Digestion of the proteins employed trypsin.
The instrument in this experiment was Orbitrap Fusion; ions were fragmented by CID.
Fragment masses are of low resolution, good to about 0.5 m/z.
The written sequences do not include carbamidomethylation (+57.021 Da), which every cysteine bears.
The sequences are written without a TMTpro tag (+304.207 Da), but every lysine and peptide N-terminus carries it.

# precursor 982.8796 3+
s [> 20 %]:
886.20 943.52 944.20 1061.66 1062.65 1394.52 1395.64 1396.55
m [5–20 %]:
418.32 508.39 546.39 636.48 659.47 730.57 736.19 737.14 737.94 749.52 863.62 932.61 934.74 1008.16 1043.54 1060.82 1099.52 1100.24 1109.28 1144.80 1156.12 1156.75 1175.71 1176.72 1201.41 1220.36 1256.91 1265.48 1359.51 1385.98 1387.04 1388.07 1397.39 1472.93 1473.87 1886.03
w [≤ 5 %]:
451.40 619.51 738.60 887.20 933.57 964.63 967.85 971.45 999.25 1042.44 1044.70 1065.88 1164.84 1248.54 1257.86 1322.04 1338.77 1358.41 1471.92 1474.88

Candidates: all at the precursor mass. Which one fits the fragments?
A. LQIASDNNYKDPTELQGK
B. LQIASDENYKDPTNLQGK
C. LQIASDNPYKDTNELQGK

(B)
How many b and y ions match? 19 for A, 29 for B and 19 for C.

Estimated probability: 99%
Ions assigned: 418.32 -> b1+; 451.40 -> y1+; 508.39 -> y2+; 546.39 -> b2+; 619.51 -> y3-NH3+; 636.48 -> y3+; 659.47 -> b3+; 730.57 -> b4+; 749.52 -> y4+; 863.62 -> y5+; 886.20 -> b10++; 932.61 -> b6+; 933.57 -> b6+ isotope; 943.52 -> b11++ or y11++; 964.63 -> y6+; 999.25 -> y12-H2O++; 1008.16 -> y12++; 1061.66 -> y7+ or b7+; 1065.88 -> y13++; 1099.52 -> b14++; 1109.28 -> y14++; 1144.80 -> y15++; 1156.12 -> b15++; 1175.71 -> b8+; 1176.72 -> y8+; 1201.41 -> y16++; 1220.36 -> b16++; 1265.48 -> y17++; 1338.77 -> b9+